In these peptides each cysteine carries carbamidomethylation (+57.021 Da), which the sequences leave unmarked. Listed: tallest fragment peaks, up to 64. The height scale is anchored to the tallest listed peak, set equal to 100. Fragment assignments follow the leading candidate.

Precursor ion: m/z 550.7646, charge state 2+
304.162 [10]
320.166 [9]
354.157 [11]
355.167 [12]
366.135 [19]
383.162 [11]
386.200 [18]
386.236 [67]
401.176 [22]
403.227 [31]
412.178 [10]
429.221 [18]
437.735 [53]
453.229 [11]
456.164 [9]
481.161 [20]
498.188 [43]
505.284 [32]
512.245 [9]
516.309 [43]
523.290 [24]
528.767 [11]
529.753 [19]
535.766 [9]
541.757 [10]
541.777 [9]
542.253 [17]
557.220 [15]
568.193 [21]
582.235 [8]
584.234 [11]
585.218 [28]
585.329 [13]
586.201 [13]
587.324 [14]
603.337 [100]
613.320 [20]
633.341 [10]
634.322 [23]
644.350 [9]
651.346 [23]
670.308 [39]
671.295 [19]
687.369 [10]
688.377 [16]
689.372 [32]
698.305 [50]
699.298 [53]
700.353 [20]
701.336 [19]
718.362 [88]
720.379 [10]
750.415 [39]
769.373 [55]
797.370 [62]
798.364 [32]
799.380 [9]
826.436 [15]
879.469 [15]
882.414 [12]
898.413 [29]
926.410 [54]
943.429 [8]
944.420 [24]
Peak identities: 304.16: y2+ | 355.17: a3+ | 366.14: b3-NH3+ | 383.16: b3+ | 386.20: y3-NH3+ | 403.23: y3+ | 429.22: y7-NH3++ | 437.74: y7++ | 481.16: b4-NH3+ | 498.19: b4+ | 516.31: y4+ | 541.76: precursor-H2O++ | 542.25: precursor-NH3++ | 568.19: b5-NH3+ | 585.22: b5+ | 585.33: y5-H2O+ | 603.34: y5+ | 670.31: a6+ | 698.31: b6+ | 700.35: y6-H2O+ | 701.34: y6-NH3+ | 718.36: y6+ | 769.37: a7+ | 797.37: b7+ | 898.41: a8+ | 926.41: b8+
Candidates, best first:
1. (pyro)-EDRDSLVER (confidence 75%)
Precursor neutral mass: 1099.515 Da

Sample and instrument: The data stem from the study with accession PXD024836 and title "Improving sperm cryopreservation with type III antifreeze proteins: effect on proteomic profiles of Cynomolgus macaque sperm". Conditions of this sample: organism: Macaca fascicularis; material: sperm. Digested with trypsin. Mass spectrometer used: timsTOF Pro.